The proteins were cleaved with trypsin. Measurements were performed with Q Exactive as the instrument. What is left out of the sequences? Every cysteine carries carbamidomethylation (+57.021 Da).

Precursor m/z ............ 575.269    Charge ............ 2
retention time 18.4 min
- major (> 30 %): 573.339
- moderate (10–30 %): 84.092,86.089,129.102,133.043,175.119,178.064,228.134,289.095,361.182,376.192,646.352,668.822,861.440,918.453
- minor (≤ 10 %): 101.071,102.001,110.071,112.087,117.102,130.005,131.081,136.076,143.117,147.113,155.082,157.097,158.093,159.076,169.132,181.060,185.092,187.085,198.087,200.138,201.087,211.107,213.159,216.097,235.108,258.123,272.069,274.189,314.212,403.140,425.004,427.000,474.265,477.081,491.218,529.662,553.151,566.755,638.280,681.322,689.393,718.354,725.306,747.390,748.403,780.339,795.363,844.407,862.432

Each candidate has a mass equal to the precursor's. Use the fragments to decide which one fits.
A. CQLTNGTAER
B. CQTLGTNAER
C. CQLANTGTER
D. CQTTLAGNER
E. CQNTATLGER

E, that is, CQNTATLGER.

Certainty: 99%
Marked peaks: 101.071: Imm-Q | 112.087: Imm-R-NH3 | 133.043: a1 | 158.093: y1-NH3 | 175.119: y1 | 272.069: b2-NH3 | 289.095: b2 | 361.182: y3 | 403.140: b3 | 474.265: y4 | 566.755: precursor-NH3++ | 646.352: y6 | 747.390: y7 | 844.407: y8-NH3 | 861.440: y8